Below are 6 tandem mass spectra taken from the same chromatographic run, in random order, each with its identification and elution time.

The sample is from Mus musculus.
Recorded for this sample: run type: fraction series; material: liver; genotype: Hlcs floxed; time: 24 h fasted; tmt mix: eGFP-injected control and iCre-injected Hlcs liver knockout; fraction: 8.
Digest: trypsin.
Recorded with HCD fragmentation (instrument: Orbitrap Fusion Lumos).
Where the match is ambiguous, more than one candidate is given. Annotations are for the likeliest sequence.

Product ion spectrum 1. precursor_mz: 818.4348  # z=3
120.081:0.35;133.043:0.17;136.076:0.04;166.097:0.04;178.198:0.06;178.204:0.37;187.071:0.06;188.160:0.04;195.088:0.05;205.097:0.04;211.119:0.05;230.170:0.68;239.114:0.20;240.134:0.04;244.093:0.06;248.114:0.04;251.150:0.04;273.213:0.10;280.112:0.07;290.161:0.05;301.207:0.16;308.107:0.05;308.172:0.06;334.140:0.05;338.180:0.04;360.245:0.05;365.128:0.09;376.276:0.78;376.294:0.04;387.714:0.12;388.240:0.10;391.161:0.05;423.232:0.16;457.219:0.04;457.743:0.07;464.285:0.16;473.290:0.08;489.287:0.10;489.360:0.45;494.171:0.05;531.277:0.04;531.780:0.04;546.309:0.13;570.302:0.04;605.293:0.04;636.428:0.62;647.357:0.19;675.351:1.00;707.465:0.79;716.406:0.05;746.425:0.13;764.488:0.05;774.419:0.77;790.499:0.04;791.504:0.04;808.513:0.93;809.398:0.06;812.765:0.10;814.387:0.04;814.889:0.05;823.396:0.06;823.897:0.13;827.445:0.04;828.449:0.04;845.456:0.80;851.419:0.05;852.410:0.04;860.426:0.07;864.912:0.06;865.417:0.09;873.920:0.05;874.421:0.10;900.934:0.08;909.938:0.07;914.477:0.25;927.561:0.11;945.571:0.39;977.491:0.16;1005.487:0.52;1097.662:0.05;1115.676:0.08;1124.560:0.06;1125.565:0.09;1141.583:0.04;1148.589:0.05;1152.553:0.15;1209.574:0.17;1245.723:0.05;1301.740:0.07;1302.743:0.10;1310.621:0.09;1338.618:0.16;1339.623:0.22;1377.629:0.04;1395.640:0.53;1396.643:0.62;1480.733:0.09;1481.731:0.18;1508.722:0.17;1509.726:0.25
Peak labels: y1+ +K(+229.16) at 376.28; y2+ +L at 489.36; y3+ +F at 636.43; y4+ +A at 707.47; y5+ +T at 808.51; y6+ +H at 945.57; y6++ at 473.29; y8+ +GI at 1115.68; y10+ +GE at 1301.74; b1+ +(+229.16)-A at 301.21; b2+ +S at 388.24; b3+ +T at 489.29; b4+ +G at 546.31; b5+ +E at 675.35; b6+ +V at 774.42; b7+ +A at 845.46; b8+ +C(+57.02) at 1005.49; b9+ +F at 1152.55; b10+ +G at 1209.57; b11+ +E at 1338.62; b12+ +G at 1395.64; b13+ +I at 1508.72; b14++ +H at 823.40; b15++ +T at 873.92; y5-H2O+ at 790.50; y6-H2O+ at 927.56; y6-H2O++ at 464.29; y8-H2O+ at 1097.66; b7-H2O+ at 827.45; b12-H2O+ at 1377.63; b14-H2O++ at 814.39; b15-H2O++ at 864.91; a1+ at 273.21; a2+ at 360.25; a5+ at 647.36; a6+ at 746.43; a8+ at 977.49; a9+ at 1124.56; a11+ at 1310.62; a13+ at 1480.73; parent-NH3+++ at 812.77; int(GE) at 187.07; int(FG) at 205.10; int(HT-CO) at 211.12; int(HT) at 239.11; int(GEG) at 244.09; int(IH) at 251.15; int(C(+57.02)F-CO) at 280.11; int(C(+57.02)F) at 308.11; int(GIH) at 308.17; int(FGE) at 334.14; int(C(+57.02)FG) at 365.13; int(FGEG) at 391.16; int(IHTA) at 423.23; int(HTAF) at 457.22; int(C(+57.02)FGE) at 494.17; Imm-F at 120.08; Imm-C(cam) at 133.04; tag ion at 230.17; b14-H2O++ isotope at 814.89; b14++ isotope at 823.90; b7-H2O+ isotope at 828.45; b15-H2O++ isotope at 865.42; y10+ isotope at 1302.74; b11+ isotope at 1339.62; b12+ isotope at 1396.64; b13+ isotope at 1509.73
Peptide: (+229.16)-ASTGEVAC(+57.02)FGEGIHTAFLK(+229.16)
Certainty: 99%
RT: 62.8 min

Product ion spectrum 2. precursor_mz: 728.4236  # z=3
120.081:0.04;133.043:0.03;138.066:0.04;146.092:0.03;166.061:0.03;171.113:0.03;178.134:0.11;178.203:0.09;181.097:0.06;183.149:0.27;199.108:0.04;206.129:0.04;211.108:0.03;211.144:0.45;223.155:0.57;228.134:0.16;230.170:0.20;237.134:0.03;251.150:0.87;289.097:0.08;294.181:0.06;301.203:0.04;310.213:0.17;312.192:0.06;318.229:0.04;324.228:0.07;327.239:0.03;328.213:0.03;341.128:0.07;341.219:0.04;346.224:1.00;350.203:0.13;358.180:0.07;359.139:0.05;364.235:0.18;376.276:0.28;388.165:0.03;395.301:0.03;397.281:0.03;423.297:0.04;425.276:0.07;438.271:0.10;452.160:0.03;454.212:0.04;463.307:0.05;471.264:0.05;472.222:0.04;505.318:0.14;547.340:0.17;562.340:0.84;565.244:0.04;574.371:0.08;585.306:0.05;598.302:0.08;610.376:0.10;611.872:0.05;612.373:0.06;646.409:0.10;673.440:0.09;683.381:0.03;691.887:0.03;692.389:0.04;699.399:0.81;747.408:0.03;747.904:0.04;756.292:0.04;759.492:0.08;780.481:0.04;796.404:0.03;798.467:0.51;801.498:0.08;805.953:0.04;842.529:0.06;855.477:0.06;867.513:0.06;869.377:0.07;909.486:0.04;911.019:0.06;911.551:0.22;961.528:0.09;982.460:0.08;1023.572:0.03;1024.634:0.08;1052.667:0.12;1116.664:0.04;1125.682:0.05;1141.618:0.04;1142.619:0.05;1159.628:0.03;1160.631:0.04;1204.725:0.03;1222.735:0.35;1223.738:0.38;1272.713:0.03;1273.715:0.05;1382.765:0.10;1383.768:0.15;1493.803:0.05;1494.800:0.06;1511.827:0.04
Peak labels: y1+ +K(+229.16) at 376.28; y2+ +E at 505.32; y3+ +G at 562.34; y4+ +H at 699.40; y4++ at 350.20; y5+ +V at 798.47; y6+ +I at 911.55; y7+ +L at 1024.63; y8+ +T at 1125.68; y9+ +P at 1222.74; y9++ at 611.87; y10+ +C(+57.02) at 1382.77; y10++ at 691.89; b2+ +HL at 251.15; b3+ +L at 364.24; b5+ +PL at 574.37; b6+ +V at 673.44; b7+ +Q at 801.50; b8+ +C(+57.02) at 961.53; b10+ +PT at 1159.63; b11+ +L at 1272.71; y9-H2O+ at 1204.73; y11-NH3+ at 1493.80; y11-NH3++ at 747.41; b3-H2O+ at 346.22; b10-H2O+ at 1141.62; a2+ at 223.16; int(PT-CO) at 171.11; int(PT-H2O) at 181.10; int(LP-CO) at 183.15; int(PT) at 199.11; int(LP) at 211.14; int(VQ) at 228.13; int(VH) at 237.13; int(QC(+57.02)) at 289.10; int(PTL-H2O) at 294.18; int(PLV) at 310.21; int(PTL) at 312.19; int(LLP) at 324.23; int(C(+57.02)PT-H2O) at 341.13; int(LVQ) at 341.22; int(C(+57.02)PT) at 359.14; int(VQC(+57.02)) at 388.17; int(LPLV) at 423.30; int(PTLI) at 425.28; int(PLVQ) at 438.27; int(C(+57.02)PTL) at 472.22; int(PLVQC(+57.02)) at 598.30; Imm-C(cam) at 133.04; tag ion at 230.17; y9++ isotope at 612.37; y10++ isotope at 692.39; y11-NH3++ isotope at 747.90; b10+ isotope at 1160.63; y9+ isotope at 1223.74; b11+ isotope at 1273.72; y10+ isotope at 1383.77; y11-NH3+ isotope at 1494.80
Peptide: HLLPLVQC(+57.02)PTLIVHGEK(+229.16)
Certainty: 99%
RT: 59.7 min

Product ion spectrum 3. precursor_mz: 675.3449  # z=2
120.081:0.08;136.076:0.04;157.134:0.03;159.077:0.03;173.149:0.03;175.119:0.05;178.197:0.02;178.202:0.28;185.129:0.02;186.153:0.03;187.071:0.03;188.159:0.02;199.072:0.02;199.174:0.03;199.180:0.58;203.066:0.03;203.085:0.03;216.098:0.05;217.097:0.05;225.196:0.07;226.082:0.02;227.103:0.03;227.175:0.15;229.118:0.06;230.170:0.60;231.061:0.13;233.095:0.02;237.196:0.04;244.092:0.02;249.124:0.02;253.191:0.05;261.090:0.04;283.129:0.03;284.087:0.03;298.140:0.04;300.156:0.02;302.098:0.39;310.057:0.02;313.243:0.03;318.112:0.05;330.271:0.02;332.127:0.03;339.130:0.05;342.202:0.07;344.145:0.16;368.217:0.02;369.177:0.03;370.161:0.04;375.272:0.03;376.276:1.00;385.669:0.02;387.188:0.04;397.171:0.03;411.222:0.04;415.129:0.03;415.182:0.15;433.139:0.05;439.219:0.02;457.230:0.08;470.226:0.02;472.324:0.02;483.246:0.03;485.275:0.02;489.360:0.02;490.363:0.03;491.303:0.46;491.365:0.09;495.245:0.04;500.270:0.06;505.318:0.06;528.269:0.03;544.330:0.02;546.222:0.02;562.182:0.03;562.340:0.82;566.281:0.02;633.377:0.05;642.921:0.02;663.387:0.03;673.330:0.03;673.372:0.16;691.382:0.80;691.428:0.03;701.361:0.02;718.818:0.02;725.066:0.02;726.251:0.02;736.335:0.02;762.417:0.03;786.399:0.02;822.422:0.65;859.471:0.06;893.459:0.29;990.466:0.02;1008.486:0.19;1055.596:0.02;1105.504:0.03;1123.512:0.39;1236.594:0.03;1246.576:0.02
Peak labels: y1+ +K(+229.16) at 376.28; y2+ +D at 491.30; y3+ +A at 562.34; y4+ +E at 691.38; y5+ +M at 822.42; y6+ +A at 893.46; y7+ +D at 1008.49; y8+ +D at 1123.51; y9+ +L at 1236.59; b2+ +LL at 227.18; b3+ +D at 342.20; b4+ +D at 457.23; b5+ +A at 528.27; y3-H2O+ at 544.33; y4-H2O+ at 673.37; y8-H2O+ at 1105.50; b4-H2O+ at 439.22; a2+ at 199.18; a5+ at 500.27; int(DA-CO) at 159.08; int(DA) at 187.07; int(DD-CO) at 203.07; int(AM) at 203.09; int(LD) at 229.12; int(DD) at 231.06; int(ME-CO) at 233.10; int(ME) at 261.09; int(DDA) at 302.10; int(DAM) at 318.11; int(AME) at 332.13; int(LDD) at 344.15; int(LDDA) at 415.18; int(DDAM) at 433.14; tag ion at 230.17
Peptide: LLDDAMEADK(+229.16)
Certainty: 99%
RT: 47.8 min

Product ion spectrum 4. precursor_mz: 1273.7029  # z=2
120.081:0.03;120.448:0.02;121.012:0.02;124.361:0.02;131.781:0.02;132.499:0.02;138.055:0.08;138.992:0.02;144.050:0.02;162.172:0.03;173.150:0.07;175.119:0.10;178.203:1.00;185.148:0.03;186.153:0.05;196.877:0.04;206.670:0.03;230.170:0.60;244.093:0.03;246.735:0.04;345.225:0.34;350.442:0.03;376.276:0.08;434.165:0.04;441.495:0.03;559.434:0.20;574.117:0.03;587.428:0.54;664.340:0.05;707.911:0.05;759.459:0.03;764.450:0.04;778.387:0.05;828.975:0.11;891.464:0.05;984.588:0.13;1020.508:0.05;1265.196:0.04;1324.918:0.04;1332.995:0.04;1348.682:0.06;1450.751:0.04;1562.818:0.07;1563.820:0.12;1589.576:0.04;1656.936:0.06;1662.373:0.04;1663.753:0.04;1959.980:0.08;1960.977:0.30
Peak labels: y1+ +R at 175.12; y3+ +LG at 345.23; y6+ +FGD at 664.34; y7+ +N at 778.39; y8+ +I at 891.46; y9+ +E at 1020.51; y12+ +SQL at 1348.68; y14+ +IT at 1562.82; y18+ at 1959.98; b1+ +(+229.16)-K(+229.16) at 587.43; b5+ at 984.59; a1+ at 559.43; parent-NH3++ at 1265.20; int(NFGD) at 434.17; Imm-F at 120.08; tag ion at 230.17; y14+ isotope at 1563.82
Peptide: (+229.16)-K(+229.16)PANDITSQLEINFGDLGR
Certainty: 99%
RT: 66.7 min

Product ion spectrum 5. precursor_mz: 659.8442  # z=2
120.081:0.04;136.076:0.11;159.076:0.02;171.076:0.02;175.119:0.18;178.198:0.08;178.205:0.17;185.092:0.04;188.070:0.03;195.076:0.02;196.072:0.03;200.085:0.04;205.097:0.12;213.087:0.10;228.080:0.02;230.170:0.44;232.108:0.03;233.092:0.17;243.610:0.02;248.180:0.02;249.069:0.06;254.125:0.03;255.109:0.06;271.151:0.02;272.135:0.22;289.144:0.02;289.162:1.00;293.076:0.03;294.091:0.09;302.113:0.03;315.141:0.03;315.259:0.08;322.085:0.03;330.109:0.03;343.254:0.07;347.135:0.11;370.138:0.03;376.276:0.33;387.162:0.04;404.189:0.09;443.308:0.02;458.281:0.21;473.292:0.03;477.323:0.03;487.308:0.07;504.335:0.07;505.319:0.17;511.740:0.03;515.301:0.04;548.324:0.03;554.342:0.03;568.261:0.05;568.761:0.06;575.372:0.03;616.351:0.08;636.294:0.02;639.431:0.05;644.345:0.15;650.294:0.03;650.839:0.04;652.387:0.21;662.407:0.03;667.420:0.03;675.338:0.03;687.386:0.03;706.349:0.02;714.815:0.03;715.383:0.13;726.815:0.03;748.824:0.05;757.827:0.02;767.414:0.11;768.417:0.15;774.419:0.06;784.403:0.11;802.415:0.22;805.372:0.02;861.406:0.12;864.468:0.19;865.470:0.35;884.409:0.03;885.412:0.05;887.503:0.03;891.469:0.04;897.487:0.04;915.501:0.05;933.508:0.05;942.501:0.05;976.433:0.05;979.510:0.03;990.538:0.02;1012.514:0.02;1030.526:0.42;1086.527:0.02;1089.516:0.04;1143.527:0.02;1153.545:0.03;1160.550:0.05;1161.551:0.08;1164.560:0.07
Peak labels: y1+ +R at 175.12; y2+ +N at 289.16; y3+ +N(+0.98) at 404.19; y6+ +ASI at 675.34; y8+ +GE at 861.41; y9+ +D at 976.43; b1+ +(+229.16)-L at 343.25; b2+ +D at 458.28; b3+ +G at 515.30; b4+ +E at 644.35; b5+ +A at 715.38; b6+ +S at 802.42; b7+ +I at 915.50; b8+ +N(+0.98) at 1030.53; y2-H2O+ at 271.15; y2-NH3+ at 272.14; y3-NH3+ at 387.16; b6-H2O+ at 784.40; b7-H2O+ at 897.49; b8-H2O+ at 1012.51; a1+ at 315.26; a3+ at 487.31; a4+ at 616.35; a5+ at 687.39; a6+ at 774.42; a7+ at 887.50; parent-H2O++ at 650.84; int(AS) at 159.08; tag ion at 230.17
Peptide: (+229.16)-LDGEASIN(+0.98)NR
Certainty: 99%
RT: 38.6 min

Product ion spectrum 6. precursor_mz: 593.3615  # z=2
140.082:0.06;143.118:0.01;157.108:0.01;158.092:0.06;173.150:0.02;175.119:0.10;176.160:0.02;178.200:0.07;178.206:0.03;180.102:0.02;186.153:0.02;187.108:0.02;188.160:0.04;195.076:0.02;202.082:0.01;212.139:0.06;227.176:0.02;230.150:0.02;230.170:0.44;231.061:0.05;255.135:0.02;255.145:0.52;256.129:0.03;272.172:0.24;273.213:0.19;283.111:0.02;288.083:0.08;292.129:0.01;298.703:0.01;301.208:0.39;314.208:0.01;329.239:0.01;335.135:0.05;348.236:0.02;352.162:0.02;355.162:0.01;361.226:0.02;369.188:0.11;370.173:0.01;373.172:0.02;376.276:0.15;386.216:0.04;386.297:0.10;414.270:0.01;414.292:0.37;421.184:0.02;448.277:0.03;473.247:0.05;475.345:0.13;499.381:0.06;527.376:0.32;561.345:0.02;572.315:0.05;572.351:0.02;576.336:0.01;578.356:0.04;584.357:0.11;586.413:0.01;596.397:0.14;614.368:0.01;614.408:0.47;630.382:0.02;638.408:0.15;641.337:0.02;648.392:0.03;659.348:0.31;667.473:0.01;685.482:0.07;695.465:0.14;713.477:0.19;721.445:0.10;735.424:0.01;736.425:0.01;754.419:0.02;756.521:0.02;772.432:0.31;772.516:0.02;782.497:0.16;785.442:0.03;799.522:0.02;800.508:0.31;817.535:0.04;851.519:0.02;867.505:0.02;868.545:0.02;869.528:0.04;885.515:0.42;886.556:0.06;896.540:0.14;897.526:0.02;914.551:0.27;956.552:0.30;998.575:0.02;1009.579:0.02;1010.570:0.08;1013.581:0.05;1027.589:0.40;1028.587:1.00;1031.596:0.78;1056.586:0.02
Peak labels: y1+ +R at 175.12; y2+ +P at 272.17; y3+ +N at 386.22; y4+ +S at 473.25; y5+ +V at 572.32; y6+ +S at 659.35; y7+ +I at 772.43; y8+ +L at 885.52; b1+ +(+229.16)-A at 301.21; b2+ +L at 414.29; b3+ +I at 527.38; b4+ +S at 614.41; b5+ +V at 713.48; b6+ +S at 800.51; b7+ +N at 914.55; y1-H2O+ at 157.11; y1-NH3+ at 158.09; y2-NH3+ at 255.15; y3-NH3+ at 369.19; y6-H2O+ at 641.34; y7-H2O+ at 754.42; y8-H2O+ at 867.51; b4-H2O+ at 596.40; b5-H2O+ at 695.47; b6-H2O+ at 782.50; b7-H2O+ at 896.54; b7-NH3+ at 897.53; a1+ at 273.21; a2+ at 386.30; a3+ at 499.38; a4+ at 586.41; a5+ at 685.48; a6+ at 772.52; a7+ at 886.56; parent-H2O++ at 584.36; int(SV) at 187.11; int(SN) at 202.08; int(LI) at 227.18; int(LIS) at 314.21; tag ion at 230.17
Peptide: (+229.16)-ALISVSNPR
Certainty: 99%
RT: 44.5 min